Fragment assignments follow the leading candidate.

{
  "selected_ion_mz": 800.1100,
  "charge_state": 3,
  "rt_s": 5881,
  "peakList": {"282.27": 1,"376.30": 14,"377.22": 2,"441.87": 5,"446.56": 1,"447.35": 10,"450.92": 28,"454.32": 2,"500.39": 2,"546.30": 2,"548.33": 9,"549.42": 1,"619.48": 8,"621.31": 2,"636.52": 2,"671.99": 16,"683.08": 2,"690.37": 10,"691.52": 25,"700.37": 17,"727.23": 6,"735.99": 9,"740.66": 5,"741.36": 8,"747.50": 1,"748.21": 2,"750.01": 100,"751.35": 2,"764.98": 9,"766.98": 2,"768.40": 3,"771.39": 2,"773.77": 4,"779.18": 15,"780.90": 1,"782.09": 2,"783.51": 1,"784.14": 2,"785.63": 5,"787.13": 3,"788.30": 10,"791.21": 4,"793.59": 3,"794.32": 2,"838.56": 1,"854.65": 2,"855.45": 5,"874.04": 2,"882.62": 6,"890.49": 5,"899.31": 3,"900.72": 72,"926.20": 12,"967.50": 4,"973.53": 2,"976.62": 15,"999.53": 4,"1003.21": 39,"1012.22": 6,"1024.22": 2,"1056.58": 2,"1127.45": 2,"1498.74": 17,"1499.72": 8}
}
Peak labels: {"376.30": "y1", "447.35": "y2", "548.33": "y3", "619.48": "y4", "690.37": "y5", "900.72": "y7", "450.92": "y7++", "1056.58": "y9", "546.30": "b3", "1127.45": "b8", "671.99": "b10++", "1498.74": "b12", "750.01": "b12++", "890.49": "b15++", "926.20": "b16++", "976.62": "b17++", "1012.22": "b18++", "785.63": "y6-H2O", "882.62": "y7-H2O", "967.50": "b17-H2O++", "1003.21": "b18-H2O++", "691.52": "b11-H2O++ or y12-H2O++", "700.37": "b11++ or y12++", "741.36": "b12-H2O++ or b12-NH3++", "377.22": "y1 isotope", "549.42": "y3 isotope", "1499.72": "b12 isotope"}
Best candidate: [TMT6plex]-AMNPQDLQNTGVPIAATAK[TMT6plex]
Confidence: 0.99
Lower-ranked matches: none close
Mods: a TMT 6/10/11-plex tag on the N-terminus and a TMT 6/10/11-plex tag on K19; Chemical formula: C98[13C]8H178N26[15N]2O32S; Mass error: -0.4 ppm; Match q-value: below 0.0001; Organism: Mus musculus; Neutral mass: 2397.308 Da

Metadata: Organism(s): Mus musculus. The digestion used trypsin. Fragmentation = CID. The fragment scans are low resolution (about ±0.5 m/z).